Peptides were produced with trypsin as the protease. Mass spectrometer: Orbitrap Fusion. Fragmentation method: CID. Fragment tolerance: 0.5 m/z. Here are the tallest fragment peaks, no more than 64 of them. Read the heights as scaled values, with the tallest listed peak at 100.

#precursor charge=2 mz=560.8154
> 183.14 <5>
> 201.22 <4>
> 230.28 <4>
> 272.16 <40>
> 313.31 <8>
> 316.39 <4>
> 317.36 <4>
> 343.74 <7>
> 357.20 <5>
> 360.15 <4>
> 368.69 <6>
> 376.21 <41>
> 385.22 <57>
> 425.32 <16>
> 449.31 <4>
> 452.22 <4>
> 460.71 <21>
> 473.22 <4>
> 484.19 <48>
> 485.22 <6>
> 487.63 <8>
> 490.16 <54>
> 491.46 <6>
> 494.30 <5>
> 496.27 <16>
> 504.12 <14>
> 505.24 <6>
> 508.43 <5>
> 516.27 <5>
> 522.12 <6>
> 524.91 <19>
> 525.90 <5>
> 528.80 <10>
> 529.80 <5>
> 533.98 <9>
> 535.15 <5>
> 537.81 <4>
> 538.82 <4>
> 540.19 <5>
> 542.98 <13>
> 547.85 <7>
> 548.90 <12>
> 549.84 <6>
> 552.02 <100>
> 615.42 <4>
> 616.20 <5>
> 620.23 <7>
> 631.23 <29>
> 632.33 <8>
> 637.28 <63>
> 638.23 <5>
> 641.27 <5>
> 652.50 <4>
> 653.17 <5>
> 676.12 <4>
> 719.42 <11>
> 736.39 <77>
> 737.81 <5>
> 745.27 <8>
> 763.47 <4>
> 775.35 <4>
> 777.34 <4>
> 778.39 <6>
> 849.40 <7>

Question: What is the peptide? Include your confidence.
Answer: (ac)-SAAIVM(ox)NK(tmt)
P(correct): 0.99
Alternatives: none

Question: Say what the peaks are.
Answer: b3 272.16 | a4 357.20 | y4²⁺ 368.69 | y1 376.21 | b4 385.22 | y5²⁺ 425.32 | y6²⁺ 460.71 | y2-NH3 473.22 | b5 484.19 | b5 13C 485.22 | y2 490.16 | y7²⁺ 496.27 | parent-H2O²⁺ 552.02 | y3-NH3 620.23 | b6 631.23 | b6 13C 632.33 | y3 637.28 | y3 13C 638.23 | y4-NH3 719.42 | y4 736.39 | b7 745.27 | y5 849.40

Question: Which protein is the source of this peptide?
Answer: 40S ribosomal protein S3 (PAPYR_4798, A0ABQ8ULE9), residues 2 to 9.

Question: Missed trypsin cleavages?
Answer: None.